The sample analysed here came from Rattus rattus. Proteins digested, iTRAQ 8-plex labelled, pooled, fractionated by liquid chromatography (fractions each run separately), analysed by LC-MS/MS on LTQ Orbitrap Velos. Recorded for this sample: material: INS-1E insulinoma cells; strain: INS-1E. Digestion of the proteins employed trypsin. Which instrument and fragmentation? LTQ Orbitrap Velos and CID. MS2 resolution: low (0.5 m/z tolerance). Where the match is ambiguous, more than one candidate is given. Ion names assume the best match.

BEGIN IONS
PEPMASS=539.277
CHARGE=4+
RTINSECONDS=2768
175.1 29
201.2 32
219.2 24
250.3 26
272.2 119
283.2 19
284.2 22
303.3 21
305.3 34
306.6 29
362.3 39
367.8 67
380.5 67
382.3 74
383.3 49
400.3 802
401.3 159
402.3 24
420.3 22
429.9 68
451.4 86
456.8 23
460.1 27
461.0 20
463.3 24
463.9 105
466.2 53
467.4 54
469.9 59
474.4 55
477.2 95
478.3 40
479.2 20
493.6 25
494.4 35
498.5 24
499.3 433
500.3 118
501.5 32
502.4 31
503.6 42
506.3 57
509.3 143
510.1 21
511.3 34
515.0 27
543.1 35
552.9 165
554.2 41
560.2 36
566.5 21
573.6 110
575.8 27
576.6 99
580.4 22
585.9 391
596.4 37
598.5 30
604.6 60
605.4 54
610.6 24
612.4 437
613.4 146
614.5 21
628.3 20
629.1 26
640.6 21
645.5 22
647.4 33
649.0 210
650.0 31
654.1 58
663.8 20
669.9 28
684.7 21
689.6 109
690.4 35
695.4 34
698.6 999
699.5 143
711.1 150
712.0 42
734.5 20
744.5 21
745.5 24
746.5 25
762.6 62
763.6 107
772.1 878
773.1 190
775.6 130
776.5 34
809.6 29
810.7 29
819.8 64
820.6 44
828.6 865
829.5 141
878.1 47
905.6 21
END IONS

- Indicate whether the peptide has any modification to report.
  Yes. Mods: an iTRAQ 8-plex tag on the N-terminus and oxidation on M11.

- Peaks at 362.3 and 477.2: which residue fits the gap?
  The separation is 114.9, consistent with aspartate (D) at residue mass 115.0.

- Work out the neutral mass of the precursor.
  Applying (m/z − 1.00728) × 4 yields 2153.079 Da.

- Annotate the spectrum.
  y1 175.1
y2 272.2
y3 400.3
y4 499.3
y5 612.4
y12++ 711.1
y13++ 775.6
b1 362.3
b2 477.2
b4 734.5
b9++ 649.0
b10++ 698.6
b11++ 772.1
b12++ 828.6
y3 iso1 401.3
b2 iso1 478.3
y4 iso1 500.3
y5 iso1 613.4

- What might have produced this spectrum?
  {"(itraq8)-GDQENVHPDVM(ox)LVQPR": "secure"}

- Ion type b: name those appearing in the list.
  b1, b2, b4, b9, b10, b11 and b12.